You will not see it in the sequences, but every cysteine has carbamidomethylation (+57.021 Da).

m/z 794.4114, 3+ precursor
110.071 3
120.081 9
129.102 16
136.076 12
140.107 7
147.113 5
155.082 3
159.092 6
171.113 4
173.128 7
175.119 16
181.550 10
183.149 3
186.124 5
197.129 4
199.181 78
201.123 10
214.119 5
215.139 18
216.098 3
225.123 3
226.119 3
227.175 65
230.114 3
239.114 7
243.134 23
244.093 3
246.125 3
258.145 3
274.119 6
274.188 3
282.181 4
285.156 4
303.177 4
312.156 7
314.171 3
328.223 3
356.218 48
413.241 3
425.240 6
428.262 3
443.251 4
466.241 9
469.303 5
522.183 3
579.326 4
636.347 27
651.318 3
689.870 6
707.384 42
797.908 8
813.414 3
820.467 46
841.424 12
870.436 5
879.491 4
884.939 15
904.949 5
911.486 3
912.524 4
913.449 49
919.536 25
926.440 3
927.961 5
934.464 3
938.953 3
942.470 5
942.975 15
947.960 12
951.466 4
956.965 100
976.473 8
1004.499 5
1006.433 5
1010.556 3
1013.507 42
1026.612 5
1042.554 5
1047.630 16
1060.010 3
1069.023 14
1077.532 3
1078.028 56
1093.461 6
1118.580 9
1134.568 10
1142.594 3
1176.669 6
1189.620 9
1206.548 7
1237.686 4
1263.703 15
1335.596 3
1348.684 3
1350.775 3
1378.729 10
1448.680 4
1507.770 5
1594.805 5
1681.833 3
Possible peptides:
1. ILELSGSSSEDSEKVIAGLYQR | 0.99
Molecular formula: C102H169N27O38 | Error: +0.1 ppm | Observed mass: 2380.212 Da | Residues the ladder does not order: none
Explained peaks:
Y immonium: 136.076
int. GL: 171.113
int. LS-CO: 173.128
y(1): 175.119
a(2): 199.181
int. LS: 201.123
int. LE-CO: 215.139
int. LE-H2O: 225.123
b(2): 227.175
int. LE: 243.134
int. EK: 258.145
y(2): 303.177
a(3): 328.223
b(3): 356.218
int. LELS: 443.251
y(3): 466.241
b(4): 469.303
y(4): 579.326
y(5): 636.347
y(12)^2: 689.870
y(6): 707.384
y(14)^2: 797.908
y(7): 820.467
y(15)^2: 841.424
y(16)^2: 884.939
y(17)^2: 913.449
y(8): 919.536
y(18)-H2O^2: 947.960
y(18)^2: 956.965
y(19)-H2O^2: 1004.499
y(19)^2: 1013.507
y(9): 1047.630
y(20)-H2O^2: 1069.023
y(20)^2: 1078.028
y(21)^2: 1134.568
y(10): 1176.669
y(11): 1263.703
y(12): 1378.729
y(13): 1507.770
y(14): 1594.805
y(15): 1681.833

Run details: Species in the dataset: Escherichia coli and Homo sapiens. Live, formaldehyde-fixed or fixed+permeabilized A549 cells labeled with 1 mM NHS ester for 30 min, Tris-quenched, formaldehyde reversed by boiling, SP3 cleanup, trypsin digest, C18 ZipTip; nanoLC C18 50 cm, Orbitrap Eclipse DDA stepped HCD. Sample conditions: strain: A549; material: cells; treatment: no fixation; dose: 1 mM labeling reagent; time: 30 min labeling; medium: Ham's F-12K with 10% FBS. Peptides were generated by digestion with trypsin. Tandem mass spectra were obtained on Orbitrap Eclipse by means of HCD fragmentation.